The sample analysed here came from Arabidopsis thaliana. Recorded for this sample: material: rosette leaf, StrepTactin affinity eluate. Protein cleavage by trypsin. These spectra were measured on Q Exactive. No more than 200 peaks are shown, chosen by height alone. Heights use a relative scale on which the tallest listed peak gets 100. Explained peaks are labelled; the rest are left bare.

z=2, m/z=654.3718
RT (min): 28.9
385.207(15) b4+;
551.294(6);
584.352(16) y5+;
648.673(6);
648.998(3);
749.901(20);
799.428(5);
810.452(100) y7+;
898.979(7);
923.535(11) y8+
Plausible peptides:
* AAELLPEPALQR - highly likely, 90%
Intensity explained: 75%; Backbone bonds with an ion: 3 of 11